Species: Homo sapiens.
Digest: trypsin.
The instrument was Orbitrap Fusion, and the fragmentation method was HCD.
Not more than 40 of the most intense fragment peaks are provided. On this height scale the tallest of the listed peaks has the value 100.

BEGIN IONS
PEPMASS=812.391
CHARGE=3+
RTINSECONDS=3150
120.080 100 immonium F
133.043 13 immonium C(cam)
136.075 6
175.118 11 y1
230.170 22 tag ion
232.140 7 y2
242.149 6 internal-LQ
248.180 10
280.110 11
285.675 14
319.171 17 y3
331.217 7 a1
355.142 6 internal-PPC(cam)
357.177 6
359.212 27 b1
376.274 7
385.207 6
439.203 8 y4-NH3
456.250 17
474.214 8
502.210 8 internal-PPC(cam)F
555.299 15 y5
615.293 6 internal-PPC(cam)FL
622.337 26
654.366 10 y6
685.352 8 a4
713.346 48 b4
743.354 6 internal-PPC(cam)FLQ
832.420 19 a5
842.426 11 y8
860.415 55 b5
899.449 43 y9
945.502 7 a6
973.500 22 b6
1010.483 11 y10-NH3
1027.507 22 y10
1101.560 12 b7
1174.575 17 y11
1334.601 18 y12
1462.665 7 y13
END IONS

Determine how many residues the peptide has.
Peptide length = 19 residues.

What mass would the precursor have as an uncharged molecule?
The neutral mass is 2434.151 Da, from (m/z − 1.00728) × 3.

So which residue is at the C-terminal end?
R, that is, arginine.

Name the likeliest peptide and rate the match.
(tmt)-EPPC(cam)FLQC(cam)FQGGMVVHSGR
Estimated probability: 99%
Other candidates: none close

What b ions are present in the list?
b1, b4, b5, b6 and b7.

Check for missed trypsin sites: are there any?
Missed cleavages: none.